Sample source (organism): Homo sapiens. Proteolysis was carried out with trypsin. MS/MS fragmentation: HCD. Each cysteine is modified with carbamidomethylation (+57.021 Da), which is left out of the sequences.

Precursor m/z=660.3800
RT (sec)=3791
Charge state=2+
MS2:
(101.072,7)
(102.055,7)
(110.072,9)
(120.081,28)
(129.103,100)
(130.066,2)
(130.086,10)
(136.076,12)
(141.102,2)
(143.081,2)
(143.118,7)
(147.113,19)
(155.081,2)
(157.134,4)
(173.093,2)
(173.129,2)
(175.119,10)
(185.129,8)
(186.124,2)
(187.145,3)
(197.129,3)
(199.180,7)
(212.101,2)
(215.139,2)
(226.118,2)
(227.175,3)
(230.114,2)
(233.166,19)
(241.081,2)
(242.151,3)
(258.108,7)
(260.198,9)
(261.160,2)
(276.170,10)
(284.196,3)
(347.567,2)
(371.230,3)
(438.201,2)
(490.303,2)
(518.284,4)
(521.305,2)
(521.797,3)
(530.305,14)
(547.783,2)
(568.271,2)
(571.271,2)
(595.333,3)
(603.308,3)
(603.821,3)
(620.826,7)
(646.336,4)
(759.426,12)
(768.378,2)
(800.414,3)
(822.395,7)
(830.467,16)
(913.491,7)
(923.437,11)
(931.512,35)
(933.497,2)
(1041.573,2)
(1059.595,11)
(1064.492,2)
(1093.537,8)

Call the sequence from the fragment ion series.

The precursor m/z of 660.3800 at charge 2+ translates to a neutral mass of 1318.745 Da.

Start at 19.018 (water plus a proton) and follow the y series from the C-terminus:
y1 147.113: +128.095 = K
y2 260.198: +113.085 = L/I
y4 518.284: +258.086 = maybe E + E
y5 646.336: +128.052 = Q
y6 759.426: +113.090 = L/I
y7 830.467: +71.041 = A
y9 1059.595: +229.128 = possibly K + T
Going from the last y ion to the whole peptide (MH+): 260.16 = possibly F + L/I

b ions, from the N-terminus, starting at a proton (1.007):
b2 261.160: +260.153 = possibly F + L/I
b4 490.303: +229.143 = possibly K + T

Putting the steps together: <gap 260.153><gap 229.143>ALQ<gap 258.086>LK. This is not a full sequence. Any L could be I.

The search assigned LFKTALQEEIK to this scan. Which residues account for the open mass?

Gap 260.153 -> LF (260.152)
Gap 229.143 -> KT (229.143)
Gap 258.086 -> EE (258.085)
Its calculated mass is 1318.750 Da, and the precursor gives 1318.745.

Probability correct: 99%
Marked peaks: [(101.072, "Q immonium"), (102.055, "E immonium"), (120.081, "F immonium"), (129.103, "y1-H2O"), (130.086, "y1-NH3"), (147.113, "y1"), (155.081, "internal-TA-H2O"), (157.134, "internal-AL-CO"), (173.093, "internal-TA"), (185.129, "internal-AL"), (230.114, "internal-QE-CO"), (233.166, "a2"), (242.151, "internal-LQ"), (258.108, "internal-QE"), (260.198, "y2"), (261.160, "b2"), (276.170, "internal-FK"), (371.230, "y3-H2O"), (490.303, "b4"), (518.284, "y4"), (521.305, "y9-H2O^2"), (521.797, "y9-NH3^2"), (530.305, "y9^2"), (595.333, "y10-NH3^2"), (646.336, "y5"), (759.426, "y6"), (830.467, "y7"), (913.491, "y8-H2O"), (1059.595, "y9")]